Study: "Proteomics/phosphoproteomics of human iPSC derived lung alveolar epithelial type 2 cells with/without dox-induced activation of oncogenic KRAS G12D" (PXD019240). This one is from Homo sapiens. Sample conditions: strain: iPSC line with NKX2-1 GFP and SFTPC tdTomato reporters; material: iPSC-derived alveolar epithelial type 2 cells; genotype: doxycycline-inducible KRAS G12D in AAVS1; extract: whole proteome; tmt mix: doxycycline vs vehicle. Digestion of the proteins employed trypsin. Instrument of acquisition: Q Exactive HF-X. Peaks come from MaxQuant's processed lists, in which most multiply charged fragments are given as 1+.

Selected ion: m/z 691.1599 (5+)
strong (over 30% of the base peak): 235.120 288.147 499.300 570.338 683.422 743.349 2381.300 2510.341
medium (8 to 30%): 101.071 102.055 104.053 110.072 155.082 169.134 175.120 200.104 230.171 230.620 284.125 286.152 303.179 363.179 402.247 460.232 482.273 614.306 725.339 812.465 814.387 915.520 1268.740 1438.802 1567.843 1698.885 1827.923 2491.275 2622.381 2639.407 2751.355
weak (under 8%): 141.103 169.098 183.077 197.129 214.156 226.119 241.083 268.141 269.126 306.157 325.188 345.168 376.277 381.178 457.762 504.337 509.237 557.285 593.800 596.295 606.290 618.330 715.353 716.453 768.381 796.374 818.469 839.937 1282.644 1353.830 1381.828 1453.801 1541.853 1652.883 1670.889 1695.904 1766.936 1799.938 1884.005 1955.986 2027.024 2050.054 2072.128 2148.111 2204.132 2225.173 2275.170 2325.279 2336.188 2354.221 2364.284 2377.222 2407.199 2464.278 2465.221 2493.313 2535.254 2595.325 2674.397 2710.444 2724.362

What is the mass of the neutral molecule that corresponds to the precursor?
It is 3450.763 Da, since (m/z − 1.00728) × 5 gives that value.

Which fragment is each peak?
175.120 (y1 +R) | 303.179 (y2 +Q) | 402.247 (y3 +V) | 499.300 (y4 +P) | 570.338 (y5 +A) | 683.422 (y6 +L) | 812.465 (y7 +E) | 2381.300 (y20) | 2510.341 (y21 +E) | 235.120 (b2 +HP) | 306.157 (b3 +A) | 363.179 (b4 +G) | 460.232 (b5 +P) | 230.620 (b5^2) | 557.285 (b6 +P) | 614.306 (b7 +G) | 743.349 (b8 +E) | 814.387 (b9 +A) | 286.152 (y2-NH3) | 482.273 (y4-NH3) | 2364.284 (y20-NH3) | 2493.313 (y21-NH3) | 288.147 (b3-H2O) | 345.168 (b4-H2O) | 596.295 (b7-H2O) | 725.339 (b8-H2O) | 796.374 (b9-H2O) | 2377.222 (b22-H2O) | 2491.275 (b23-H2O) | 2751.355 (b25-H2O) | 715.353 (a8) | 141.103 (int. PA-CO) | 155.082 (int. GP) | 169.098 (int. PA) | 169.134 (int. PV-CO) | 197.129 (int. PV) | 200.104 (int. AQ) | 226.119 (int. PAG) | 284.125 (int. PGE) | 325.188 (int. PVQ) | 381.178 (int. PPGE) | 101.071 (Imm-Q) | 102.055 (Imm-E) | 104.053 (Imm-M) | 110.072 (Imm-H) | 230.171 (whole tag)

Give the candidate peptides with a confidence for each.
HPAGPPGEAQEGSAK[TMT6plex]AERPGLQNMELAPVQR, 0.99

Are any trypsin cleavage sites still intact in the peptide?
Yes: after K15 (1 in all).

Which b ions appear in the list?
b2, b3, b4, b5, b6, b7, b8 and b9.

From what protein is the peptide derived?
LLGL scribble cell polarity complex component 2 (LLGL2, Q6P1M3), residues 668 to 698.

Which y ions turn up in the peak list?
y1, y2, y3, y4, y5, y6, y7, y20 and y21.